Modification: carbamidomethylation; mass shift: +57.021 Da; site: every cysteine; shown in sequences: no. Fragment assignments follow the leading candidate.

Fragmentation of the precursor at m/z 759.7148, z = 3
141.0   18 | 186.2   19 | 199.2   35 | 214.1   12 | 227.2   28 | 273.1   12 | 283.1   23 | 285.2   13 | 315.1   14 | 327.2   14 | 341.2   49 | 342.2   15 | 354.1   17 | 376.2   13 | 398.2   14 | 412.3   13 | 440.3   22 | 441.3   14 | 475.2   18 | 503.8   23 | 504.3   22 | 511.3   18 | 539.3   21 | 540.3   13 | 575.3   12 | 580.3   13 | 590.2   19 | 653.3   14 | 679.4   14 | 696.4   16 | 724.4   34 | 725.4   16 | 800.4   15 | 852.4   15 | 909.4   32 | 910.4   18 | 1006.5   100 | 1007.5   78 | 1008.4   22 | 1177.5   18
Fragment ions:
376.2	y4
539.3	y5
653.3	y6
327.2	y6++
724.4	y7
852.4	y8
909.4	y9
1006.5	y10
503.8	y10++
1177.5	y12
227.2	b2
341.2	b3
440.3	b4
511.3	b5
679.4	b7-H2O
199.2	a2
412.3	a4
580.3	b6-H2O or y12-H2O++
725.4	y7 isotope
910.4	y9 isotope
1007.5	y10 isotope
Plausible peptides: {"IINVASVSGQMGNPGQANYSAAK": 0.99}
Modifications: none
Chemical formula: C96H157N29O33S
Error: +0.3 ppm
Share of listed intensity explained: 66%
Bond coverage: 12 of 22
Source protein: 3-oxoacyl-[acyl-carrier-protein] reductase (Tery_3438, Q10YZ3)
Observed mass: 2276.123 Da
Order taken from the database: S6-M11, G12-N13, S20-K23

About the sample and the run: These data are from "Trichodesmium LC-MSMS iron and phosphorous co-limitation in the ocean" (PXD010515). The biological material was derived from Trichodesmium erythraeum IMS101. Sample details: strain: IMS101. Protein digestion was performed with trypsin. Spectra were acquired on Orbitrap Fusion. The fragment scans are low resolution (about ±0.5 m/z).